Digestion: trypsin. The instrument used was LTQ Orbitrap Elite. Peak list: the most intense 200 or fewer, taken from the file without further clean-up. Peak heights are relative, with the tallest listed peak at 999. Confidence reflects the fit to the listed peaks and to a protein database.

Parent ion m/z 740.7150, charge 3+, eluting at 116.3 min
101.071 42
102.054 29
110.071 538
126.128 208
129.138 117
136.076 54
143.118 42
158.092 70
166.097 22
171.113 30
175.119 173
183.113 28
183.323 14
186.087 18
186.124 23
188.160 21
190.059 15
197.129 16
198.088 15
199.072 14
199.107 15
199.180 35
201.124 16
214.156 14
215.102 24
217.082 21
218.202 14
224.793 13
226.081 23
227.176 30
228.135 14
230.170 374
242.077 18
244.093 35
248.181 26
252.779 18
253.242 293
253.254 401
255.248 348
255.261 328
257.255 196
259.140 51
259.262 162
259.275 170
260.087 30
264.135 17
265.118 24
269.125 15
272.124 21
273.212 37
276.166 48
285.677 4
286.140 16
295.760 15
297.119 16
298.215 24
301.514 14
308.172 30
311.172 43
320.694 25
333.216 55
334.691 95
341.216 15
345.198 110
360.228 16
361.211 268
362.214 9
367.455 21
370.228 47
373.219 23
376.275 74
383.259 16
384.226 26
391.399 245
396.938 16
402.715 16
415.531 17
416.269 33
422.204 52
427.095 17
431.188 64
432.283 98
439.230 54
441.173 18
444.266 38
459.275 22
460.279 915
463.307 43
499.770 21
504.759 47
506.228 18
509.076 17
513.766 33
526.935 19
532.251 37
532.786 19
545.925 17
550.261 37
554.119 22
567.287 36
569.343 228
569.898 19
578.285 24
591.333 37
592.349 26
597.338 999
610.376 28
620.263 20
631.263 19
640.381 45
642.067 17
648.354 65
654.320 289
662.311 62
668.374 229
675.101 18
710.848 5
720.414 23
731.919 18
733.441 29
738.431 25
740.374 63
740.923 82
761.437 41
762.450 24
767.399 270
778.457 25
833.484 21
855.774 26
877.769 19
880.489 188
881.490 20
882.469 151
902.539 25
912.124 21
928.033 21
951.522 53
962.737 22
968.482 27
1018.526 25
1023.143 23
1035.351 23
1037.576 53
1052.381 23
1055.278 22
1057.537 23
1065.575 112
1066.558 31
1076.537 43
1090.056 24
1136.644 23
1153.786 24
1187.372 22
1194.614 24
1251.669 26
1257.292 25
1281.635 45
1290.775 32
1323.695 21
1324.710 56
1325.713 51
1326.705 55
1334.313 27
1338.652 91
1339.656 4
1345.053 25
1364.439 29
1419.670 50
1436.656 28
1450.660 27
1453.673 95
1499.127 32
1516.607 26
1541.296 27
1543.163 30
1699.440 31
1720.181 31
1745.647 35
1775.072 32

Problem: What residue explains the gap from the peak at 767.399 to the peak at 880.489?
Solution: The difference is 113.090, which corresponds to leucine or isoleucine (L/I), residue mass 113.084.

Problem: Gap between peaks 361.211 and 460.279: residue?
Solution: The residue mass of valine (V) is 99.068, which matches the gap of 99.068.

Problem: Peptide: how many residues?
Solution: The peptide is 18 residues long.

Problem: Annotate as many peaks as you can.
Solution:
175.119: y1
276.166: y2
439.230: y3
567.287: y4
654.320: y5
767.399: y6
880.489: y7
951.522: y8
1065.575: y9
1194.614: y10
1281.635: y11
1338.652: y12
361.211: b1
460.279: b2
597.338: b3
668.374: b4
334.691: b4^2
384.226: b5^2
882.469: b6
513.766: b8^2
578.285: b9^2
158.092: y1-NH3
259.140: y2-NH3
422.204: y3-NH3
550.261: y4-NH3
1436.656: y13-NH3
504.759: b8-H2O^2
662.311: b11-NH3^2
333.216: a1
432.283: a2
569.343: a3
640.381: a4
143.118: internal AV-CO
171.113: internal AV
183.113: internal LS-H2O
186.087: internal NA
199.072: internal SE-H2O
199.180: internal LL-CO
201.124: internal LS
215.102: internal VD
217.082: internal SE
226.081: internal EN-H2O
227.176: internal LL
242.077: internal DGS-H2O
244.093: internal EN
260.087: internal DGS
265.118: internal YT
272.124: internal VDG
286.140: internal AVD
298.215: internal ALL
308.172: internal VHA
101.071: Imm-Q
102.054: Imm-E
110.071: Imm-H
136.076: Imm-Y
230.170: cleaved tag
126.128: reporter
129.138: reporter
362.214: b1 13C
881.490: y7 13C
1339.656: y12 13C

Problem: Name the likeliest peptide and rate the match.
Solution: [TMT6plex]-MVHAVDGSENALLSQYTR (prob. 0.99)

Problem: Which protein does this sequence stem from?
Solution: Kynurenine---oxoglutarate transaminase / cysteine-S-conjugate beta-lyase / glutamine (MGAL_10B066677, A0A8B6CIR3), residues 126 to 143.

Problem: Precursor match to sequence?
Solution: The error is +1.1 ppm relative to the theoretical m/z of 740.7142.